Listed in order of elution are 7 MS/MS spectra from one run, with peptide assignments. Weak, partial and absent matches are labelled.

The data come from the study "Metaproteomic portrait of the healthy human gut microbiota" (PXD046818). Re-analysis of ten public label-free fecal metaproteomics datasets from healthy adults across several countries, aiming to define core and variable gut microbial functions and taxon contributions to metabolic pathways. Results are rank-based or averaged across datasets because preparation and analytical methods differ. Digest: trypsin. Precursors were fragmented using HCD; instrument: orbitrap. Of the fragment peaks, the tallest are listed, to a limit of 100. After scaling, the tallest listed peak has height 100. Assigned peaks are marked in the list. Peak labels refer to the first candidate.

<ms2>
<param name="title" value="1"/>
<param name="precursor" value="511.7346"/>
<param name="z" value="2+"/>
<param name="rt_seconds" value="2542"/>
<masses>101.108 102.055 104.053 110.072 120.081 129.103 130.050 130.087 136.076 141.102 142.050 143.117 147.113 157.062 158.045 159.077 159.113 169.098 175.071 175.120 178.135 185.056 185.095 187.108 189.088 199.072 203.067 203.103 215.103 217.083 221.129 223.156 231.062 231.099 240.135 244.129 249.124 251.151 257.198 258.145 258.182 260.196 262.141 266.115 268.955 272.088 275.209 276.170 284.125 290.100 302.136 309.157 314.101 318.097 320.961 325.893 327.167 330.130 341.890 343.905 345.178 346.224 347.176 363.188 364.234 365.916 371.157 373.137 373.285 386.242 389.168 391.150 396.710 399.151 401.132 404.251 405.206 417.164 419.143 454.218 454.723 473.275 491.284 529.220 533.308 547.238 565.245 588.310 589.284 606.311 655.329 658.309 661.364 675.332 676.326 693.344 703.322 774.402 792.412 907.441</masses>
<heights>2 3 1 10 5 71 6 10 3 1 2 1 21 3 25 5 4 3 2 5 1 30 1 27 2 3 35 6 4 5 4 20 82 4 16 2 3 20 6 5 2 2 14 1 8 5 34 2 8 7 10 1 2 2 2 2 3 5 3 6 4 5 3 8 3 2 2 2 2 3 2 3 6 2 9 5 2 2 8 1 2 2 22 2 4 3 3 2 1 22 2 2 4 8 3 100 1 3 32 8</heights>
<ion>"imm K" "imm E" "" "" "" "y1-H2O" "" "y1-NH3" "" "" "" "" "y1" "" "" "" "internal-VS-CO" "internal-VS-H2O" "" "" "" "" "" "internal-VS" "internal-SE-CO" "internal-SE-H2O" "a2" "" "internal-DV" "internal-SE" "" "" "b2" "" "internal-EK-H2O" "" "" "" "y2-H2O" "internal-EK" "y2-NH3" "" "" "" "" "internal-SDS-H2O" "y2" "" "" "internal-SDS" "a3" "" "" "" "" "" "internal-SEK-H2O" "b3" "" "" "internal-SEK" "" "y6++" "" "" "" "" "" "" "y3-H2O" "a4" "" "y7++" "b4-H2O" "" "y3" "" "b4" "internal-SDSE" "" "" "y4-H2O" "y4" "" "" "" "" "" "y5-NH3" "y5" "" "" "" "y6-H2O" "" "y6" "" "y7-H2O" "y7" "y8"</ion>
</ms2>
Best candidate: N(deam)DVSDSEKK, 0.99
Modified residues: deamidation on N1
Formula: C40H67N11O20
Error: -1.7 ppm
Bonds covered: 8 of 8
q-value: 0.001

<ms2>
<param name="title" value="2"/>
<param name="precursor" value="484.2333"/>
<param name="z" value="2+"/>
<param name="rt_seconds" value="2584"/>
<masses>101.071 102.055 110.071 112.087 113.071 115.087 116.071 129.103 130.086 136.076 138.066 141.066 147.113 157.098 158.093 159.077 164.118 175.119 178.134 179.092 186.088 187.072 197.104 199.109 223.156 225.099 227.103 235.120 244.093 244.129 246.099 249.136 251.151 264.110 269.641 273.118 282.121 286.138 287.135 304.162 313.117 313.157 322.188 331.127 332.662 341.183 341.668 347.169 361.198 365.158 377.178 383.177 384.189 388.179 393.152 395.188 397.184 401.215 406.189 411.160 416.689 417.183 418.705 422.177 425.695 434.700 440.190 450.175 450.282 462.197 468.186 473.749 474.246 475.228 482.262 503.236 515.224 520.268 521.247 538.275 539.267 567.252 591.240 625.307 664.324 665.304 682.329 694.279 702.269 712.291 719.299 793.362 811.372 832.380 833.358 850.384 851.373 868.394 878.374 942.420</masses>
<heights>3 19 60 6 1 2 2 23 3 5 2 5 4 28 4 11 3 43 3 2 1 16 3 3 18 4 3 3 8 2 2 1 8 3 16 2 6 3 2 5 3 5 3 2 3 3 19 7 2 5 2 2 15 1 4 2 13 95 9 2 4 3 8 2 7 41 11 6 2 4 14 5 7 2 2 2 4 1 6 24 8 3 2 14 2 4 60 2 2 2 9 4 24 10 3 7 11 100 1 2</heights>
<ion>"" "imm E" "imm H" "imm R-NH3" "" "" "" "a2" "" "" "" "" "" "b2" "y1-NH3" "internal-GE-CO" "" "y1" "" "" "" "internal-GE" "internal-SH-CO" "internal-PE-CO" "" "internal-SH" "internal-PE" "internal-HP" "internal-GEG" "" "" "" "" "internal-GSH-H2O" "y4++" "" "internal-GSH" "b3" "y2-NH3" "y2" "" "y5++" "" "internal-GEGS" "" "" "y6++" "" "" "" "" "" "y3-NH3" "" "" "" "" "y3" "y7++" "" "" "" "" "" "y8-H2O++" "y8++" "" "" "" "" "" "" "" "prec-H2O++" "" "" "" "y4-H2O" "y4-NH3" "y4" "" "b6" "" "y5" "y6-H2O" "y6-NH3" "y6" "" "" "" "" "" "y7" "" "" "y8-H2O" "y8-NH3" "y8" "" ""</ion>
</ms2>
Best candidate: VGEGSHPER, 0.99
Modified residues: none
Formula: C39H62N14O15
Error: +0.1 ppm
Bonds covered: 8 of 8
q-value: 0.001

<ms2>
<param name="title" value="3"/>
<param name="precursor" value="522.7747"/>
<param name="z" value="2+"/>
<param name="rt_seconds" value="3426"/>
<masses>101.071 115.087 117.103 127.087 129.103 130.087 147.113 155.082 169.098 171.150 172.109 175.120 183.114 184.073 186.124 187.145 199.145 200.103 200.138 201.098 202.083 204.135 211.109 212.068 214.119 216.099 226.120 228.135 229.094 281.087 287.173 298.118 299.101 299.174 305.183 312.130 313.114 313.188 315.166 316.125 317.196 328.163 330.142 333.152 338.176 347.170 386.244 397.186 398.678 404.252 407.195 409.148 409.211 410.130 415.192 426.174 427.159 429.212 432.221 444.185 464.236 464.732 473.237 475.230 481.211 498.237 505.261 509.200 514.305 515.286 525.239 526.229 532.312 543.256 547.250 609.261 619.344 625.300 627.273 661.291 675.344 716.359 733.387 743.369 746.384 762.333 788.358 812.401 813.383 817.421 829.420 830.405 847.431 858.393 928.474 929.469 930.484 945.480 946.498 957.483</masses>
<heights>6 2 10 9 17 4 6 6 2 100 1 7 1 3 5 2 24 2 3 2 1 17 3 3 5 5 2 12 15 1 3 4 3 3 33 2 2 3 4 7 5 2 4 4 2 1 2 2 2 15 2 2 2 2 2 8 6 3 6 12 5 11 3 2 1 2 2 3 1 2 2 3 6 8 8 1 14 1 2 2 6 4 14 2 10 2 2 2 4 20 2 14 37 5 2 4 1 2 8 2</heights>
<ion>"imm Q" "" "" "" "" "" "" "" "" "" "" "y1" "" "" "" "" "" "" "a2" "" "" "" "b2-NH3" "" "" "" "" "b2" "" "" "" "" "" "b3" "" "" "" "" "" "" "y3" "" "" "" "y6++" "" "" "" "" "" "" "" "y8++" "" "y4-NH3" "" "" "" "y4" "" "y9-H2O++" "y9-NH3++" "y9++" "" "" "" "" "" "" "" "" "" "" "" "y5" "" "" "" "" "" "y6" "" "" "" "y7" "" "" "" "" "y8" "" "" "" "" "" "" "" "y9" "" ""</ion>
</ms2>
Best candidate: VQAAKDDAAR, 0.99
Modified residues: none
Formula: C42H73N15O16
Error: -1.1 ppm
Bonds covered: 8 of 9
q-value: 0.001

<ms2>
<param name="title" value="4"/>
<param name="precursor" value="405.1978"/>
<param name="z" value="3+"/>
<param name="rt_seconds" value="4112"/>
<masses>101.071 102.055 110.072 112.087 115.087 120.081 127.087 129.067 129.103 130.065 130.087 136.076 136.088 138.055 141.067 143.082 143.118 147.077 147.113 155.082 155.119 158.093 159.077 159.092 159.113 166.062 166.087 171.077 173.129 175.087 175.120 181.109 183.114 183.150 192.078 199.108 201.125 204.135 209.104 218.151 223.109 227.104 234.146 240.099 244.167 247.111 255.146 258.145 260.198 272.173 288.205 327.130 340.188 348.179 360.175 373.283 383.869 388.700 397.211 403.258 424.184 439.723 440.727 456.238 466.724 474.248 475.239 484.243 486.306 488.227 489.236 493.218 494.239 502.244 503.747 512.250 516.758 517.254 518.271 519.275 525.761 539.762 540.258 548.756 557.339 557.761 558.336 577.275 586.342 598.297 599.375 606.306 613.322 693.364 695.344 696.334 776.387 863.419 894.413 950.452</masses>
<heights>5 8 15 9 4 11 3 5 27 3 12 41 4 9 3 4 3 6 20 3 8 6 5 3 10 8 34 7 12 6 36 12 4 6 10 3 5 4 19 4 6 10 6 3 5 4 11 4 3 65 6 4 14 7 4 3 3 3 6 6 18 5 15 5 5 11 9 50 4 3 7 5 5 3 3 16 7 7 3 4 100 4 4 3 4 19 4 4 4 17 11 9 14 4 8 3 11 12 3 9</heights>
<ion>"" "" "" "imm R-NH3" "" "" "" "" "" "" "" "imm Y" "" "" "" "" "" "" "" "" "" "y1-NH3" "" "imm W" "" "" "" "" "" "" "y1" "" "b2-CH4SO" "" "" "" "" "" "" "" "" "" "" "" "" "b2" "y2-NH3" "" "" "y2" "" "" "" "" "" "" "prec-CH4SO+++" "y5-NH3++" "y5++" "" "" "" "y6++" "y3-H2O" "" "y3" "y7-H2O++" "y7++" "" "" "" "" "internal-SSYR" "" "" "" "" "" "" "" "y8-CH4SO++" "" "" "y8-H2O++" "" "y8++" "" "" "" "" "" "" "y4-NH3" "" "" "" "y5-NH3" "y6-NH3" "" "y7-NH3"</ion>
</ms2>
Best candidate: VM(ox)SSYRW(ox)PR, 0.75

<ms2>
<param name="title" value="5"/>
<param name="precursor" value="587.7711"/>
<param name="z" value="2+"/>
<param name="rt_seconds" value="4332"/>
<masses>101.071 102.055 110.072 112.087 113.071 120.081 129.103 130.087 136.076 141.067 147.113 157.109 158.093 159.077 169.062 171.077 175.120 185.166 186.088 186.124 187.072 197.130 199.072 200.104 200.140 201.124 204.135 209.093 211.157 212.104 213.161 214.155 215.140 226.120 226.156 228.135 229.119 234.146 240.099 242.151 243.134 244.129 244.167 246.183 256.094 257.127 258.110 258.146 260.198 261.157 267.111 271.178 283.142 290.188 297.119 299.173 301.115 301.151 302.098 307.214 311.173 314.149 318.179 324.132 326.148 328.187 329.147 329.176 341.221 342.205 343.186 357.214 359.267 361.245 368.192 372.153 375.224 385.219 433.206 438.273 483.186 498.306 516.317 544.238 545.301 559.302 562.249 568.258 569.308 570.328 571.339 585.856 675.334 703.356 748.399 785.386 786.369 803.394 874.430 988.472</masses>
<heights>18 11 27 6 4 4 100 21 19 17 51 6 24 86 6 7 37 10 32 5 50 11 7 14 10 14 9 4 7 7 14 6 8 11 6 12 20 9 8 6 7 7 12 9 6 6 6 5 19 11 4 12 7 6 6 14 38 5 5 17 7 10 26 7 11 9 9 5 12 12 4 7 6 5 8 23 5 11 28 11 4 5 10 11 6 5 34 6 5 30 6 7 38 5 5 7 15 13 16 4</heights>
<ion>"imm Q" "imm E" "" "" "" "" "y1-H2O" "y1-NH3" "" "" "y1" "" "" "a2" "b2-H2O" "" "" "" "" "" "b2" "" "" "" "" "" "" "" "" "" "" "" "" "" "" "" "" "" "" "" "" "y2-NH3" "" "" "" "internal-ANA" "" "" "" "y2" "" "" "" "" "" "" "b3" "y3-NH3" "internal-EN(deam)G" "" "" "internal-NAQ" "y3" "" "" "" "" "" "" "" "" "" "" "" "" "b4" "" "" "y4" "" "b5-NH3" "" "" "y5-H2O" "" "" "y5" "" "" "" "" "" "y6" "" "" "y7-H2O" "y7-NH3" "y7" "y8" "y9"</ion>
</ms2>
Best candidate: DANAQIEN(deam)GNK, 0.99
Modified residues: deamidation on N8
Formula: C46H75N15O21
Error: +1.2 ppm
Bonds covered: 9 of 10
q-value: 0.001

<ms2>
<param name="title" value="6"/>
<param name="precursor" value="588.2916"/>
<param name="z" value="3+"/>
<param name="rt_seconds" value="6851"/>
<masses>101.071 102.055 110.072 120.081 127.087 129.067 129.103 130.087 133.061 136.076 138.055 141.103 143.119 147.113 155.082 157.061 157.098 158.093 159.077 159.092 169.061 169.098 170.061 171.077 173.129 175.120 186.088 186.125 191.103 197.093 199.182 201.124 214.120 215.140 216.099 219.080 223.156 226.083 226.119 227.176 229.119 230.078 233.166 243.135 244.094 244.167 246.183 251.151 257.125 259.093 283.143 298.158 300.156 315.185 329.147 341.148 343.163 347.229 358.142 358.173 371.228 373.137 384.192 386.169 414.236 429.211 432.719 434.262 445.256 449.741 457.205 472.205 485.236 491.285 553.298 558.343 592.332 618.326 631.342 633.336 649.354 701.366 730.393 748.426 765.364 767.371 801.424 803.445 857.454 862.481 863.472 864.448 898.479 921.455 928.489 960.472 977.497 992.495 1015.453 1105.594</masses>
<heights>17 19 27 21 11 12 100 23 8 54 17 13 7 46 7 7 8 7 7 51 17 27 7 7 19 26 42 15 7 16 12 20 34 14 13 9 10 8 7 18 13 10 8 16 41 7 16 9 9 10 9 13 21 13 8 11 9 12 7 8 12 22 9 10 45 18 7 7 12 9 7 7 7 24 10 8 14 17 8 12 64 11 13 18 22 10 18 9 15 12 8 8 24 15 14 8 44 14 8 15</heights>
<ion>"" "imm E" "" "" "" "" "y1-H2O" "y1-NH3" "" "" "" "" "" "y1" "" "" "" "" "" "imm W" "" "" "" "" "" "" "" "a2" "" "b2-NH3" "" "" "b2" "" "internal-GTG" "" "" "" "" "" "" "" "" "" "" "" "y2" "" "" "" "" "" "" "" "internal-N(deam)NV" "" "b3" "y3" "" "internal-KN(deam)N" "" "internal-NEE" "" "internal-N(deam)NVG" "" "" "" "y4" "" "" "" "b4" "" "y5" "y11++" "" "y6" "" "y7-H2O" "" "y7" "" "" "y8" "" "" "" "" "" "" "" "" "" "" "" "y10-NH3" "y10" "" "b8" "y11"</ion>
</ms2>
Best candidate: VNEEWKN(deam)NVGTGSTVK, 0.75 / VNEEWKNN(deam)VGTGSTVK, 0.25

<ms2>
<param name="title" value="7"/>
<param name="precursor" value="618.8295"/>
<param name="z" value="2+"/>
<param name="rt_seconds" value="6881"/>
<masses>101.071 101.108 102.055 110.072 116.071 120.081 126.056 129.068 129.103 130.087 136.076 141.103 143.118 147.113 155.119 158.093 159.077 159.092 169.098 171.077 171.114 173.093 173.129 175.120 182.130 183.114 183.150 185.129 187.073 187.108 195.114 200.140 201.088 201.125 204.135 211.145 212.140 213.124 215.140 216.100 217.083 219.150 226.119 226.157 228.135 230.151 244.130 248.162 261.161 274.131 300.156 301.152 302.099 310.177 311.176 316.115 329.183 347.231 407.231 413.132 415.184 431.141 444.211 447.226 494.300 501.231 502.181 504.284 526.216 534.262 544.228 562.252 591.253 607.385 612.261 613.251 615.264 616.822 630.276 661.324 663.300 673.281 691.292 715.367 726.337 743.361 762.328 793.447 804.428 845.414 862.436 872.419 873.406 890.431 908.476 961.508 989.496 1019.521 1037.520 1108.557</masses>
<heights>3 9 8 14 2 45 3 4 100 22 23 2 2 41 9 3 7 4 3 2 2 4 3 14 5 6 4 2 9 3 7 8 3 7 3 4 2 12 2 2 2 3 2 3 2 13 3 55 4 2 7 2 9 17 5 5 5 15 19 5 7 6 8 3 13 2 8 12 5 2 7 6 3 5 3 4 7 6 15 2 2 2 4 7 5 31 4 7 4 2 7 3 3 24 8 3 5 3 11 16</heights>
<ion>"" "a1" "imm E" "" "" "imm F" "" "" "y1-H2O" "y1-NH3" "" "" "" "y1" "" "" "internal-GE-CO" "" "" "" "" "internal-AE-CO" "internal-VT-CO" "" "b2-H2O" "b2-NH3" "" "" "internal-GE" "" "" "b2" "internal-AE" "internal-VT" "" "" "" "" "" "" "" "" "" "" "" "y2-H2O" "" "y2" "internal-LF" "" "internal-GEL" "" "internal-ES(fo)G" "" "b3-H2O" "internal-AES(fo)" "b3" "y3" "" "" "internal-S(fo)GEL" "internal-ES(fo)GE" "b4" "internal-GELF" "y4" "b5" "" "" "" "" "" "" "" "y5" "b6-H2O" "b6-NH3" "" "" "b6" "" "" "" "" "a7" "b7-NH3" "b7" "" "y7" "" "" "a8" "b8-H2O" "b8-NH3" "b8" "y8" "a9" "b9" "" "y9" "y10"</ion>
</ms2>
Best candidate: KAES(fo)GELFVTK, 0.90
Modified residues: formylation on S4
Formula: C55H89N13O19
Error: +3.8 ppm
Bonds covered: 10 of 10
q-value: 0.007